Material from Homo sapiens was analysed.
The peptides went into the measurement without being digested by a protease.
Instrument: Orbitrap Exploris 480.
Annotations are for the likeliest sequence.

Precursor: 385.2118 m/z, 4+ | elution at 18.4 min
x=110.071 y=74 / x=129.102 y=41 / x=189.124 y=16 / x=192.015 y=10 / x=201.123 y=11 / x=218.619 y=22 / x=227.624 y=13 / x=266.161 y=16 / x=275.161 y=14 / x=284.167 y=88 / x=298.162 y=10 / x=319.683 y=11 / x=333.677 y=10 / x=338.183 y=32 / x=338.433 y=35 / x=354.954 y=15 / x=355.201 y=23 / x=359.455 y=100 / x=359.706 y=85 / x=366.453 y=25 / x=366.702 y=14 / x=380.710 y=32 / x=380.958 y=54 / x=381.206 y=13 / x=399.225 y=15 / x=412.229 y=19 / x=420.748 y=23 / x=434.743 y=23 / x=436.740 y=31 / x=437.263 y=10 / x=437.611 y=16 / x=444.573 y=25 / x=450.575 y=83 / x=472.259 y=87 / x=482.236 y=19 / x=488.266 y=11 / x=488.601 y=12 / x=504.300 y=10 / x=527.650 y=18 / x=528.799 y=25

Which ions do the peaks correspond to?
189.124: y2
436.740: y7++
472.259: y8++
528.799: y9++
266.161: b2
482.236: b4
298.162: b5++
333.677: b6++
412.229: b10+++
450.575: b11+++
488.266: b12+++
380.710: parent-H2O++++
380.958: parent-NH3++++
110.071: imm(H)
381.206: parent-NH3++++ iso1
488.601: b12+++ iso1

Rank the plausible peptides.
1) HKSEIAHRFKDLG [confident, 99%]

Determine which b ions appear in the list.
b2, b4, b5, b6, b10, b11 and b12.

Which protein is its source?
Albumin (ALB, P02769, Bos taurus), residues 27 to 39.

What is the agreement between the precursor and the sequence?
The mass error is +1.3 ppm, as the calculated m/z is 385.2113.